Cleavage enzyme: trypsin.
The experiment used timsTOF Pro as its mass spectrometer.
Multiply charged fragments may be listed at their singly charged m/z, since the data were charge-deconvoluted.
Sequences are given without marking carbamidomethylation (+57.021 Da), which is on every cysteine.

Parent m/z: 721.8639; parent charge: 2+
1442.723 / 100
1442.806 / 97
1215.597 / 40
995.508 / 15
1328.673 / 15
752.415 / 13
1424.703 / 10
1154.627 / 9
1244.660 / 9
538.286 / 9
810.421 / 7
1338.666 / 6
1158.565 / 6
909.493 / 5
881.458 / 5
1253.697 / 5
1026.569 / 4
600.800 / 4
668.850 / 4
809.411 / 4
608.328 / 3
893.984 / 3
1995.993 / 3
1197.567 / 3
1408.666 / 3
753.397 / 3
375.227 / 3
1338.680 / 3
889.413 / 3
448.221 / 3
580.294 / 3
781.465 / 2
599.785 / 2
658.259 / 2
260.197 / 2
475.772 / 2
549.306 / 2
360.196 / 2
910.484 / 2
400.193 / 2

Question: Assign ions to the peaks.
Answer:
260.197	y2 +LK
375.227	y3 +D
538.286	y4 +Y
752.415	y5 +K[hydroxyisobutyryl]
881.458	y6 +E
995.508	y7 +N
1158.565	y8 +Y
1215.597	y9 +G
1328.673	y10 +L
448.221	b4
1197.567	y9-H2O
599.785	y9-NH3++
1442.723	parent

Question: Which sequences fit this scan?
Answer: NLGYNEK[hydroxyisobutyryl]YDLK [strong]

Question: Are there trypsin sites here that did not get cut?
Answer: Missed cleavages: none.

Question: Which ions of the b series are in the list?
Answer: b4.